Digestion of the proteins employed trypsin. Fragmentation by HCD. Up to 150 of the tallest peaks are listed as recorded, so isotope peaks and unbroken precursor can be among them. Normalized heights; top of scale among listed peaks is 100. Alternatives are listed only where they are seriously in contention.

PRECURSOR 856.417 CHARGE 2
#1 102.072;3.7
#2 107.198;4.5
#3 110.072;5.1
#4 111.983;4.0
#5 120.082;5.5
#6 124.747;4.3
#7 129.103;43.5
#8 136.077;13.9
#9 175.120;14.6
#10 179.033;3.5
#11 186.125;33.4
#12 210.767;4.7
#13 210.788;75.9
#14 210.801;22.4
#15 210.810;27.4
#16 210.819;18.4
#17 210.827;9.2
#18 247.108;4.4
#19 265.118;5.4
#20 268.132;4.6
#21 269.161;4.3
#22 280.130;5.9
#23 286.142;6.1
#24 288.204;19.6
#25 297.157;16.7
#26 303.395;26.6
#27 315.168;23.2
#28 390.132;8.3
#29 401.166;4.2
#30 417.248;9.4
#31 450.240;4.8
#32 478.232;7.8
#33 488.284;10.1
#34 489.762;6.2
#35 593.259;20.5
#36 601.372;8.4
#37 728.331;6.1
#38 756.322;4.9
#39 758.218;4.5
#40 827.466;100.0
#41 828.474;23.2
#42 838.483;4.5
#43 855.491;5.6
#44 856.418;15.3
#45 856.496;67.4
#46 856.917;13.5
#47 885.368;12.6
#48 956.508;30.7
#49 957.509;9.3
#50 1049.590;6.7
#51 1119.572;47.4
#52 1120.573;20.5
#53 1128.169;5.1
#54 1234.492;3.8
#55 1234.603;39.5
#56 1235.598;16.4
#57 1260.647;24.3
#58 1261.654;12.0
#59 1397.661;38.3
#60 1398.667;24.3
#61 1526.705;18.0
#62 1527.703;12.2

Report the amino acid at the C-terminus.
Arginine, symbol R.

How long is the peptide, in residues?
14 residues.

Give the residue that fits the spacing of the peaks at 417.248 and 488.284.
They sit 71.036 apart, and that matches alanine (A) (residue mass 71.037).

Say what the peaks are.
136.077	imm Y
175.120	y1
186.125	b2
288.204	y2
297.157	b3-H2O
315.168	b3
417.248	y3
450.240	a4
478.232	b4
488.284	y4
593.259	b5
601.372	y5
728.331	a6
756.322	b6
827.466	y7
828.474	y7 isotope
856.418	precursor++
856.917	precursor++ isotope
885.368	b7
956.508	y8
957.509	y8 isotope
1119.572	y9
1120.573	y9 isotope
1234.603	y10
1235.598	y10 isotope
1397.661	y11
1398.667	y11 isotope
1526.705	y12
1527.703	y12 isotope

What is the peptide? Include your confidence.
GKEYDYEPELAELR
Est. probability: 99%

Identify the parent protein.
HL01062p (nebu, Q9VU17), residues 285 to 298.